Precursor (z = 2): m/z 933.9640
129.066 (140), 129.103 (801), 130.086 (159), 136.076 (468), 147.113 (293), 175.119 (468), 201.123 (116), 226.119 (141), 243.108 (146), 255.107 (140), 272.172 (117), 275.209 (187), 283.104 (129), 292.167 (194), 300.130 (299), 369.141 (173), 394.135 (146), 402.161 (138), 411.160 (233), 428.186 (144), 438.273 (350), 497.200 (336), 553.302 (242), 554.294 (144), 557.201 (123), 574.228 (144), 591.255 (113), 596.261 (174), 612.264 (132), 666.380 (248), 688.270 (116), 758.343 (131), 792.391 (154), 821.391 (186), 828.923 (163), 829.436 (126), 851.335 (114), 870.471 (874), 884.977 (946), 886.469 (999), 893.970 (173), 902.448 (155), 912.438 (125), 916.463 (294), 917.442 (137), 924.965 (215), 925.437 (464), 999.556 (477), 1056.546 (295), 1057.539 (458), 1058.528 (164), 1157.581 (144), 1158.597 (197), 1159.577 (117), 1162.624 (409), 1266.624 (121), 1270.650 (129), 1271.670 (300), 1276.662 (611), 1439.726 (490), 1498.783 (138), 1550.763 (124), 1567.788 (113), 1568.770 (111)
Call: GAGNQYNYIGYLDYKK
P(correct): 90%
Modifications: none | Calculated mass: 1865.8948 Da | Intensity explained: 51% | Species: Homo sapiens
Fragment annotation:
129.066 140 b2
129.103 801 y1-H2O
130.086 159 y1-NH3
136.076 468 immonium Y
147.113 293 y1
175.119 468 unknown
201.123 116 unknown
226.119 141 unknown
243.108 146 int NQ
255.107 140 unknown
272.172 117 unknown
275.209 187 y2
283.104 129 b4-NH3
292.167 194 int YK
300.130 299 b4
369.141 173 unknown
394.135 146 unknown
402.161 138 unknown
411.160 233 b5-NH3
428.186 144 b5
438.273 350 y3
497.200 336 unknown
553.302 242 y4
554.294 144 unknown
557.201 123 unknown
574.228 144 b6-NH3
591.255 113 b6
596.261 174 unknown
612.264 132 unknown
666.380 248 y5
688.270 116 b7-NH3
758.343 131 unknown
792.391 154 unknown
821.391 186 unknown
828.923 163 unknown
829.436 126 unknown
851.335 114 b8-NH3
870.471 874 unknown
884.977 946 unknown
886.469 999 y7
893.970 173 unknown
902.448 155 unknown
912.438 125 unknown
916.463 294 unknown
917.442 137 unknown
924.965 215 precursor-H2O^2+
925.437 464 precursor-NH3^2+
999.556 477 y8
1056.546 295 unknown
1057.539 458 unknown
1058.528 164 unknown
1157.581 144 unknown
1158.597 197 unknown
1159.577 117 unknown
1162.624 409 y9
1266.624 121 unknown
1270.650 129 unknown
1271.670 300 unknown
1276.662 611 y10
1439.726 490 y11
1498.783 138 unknown
1550.763 124 y12-NH3
1567.788 113 y12
1568.770 111 unknown

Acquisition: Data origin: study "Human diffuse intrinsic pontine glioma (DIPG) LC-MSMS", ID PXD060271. Organism: Homo sapiens. Protease used: trypsin. Fragment spectra were generated by HCD and measured on Q Exactive HF.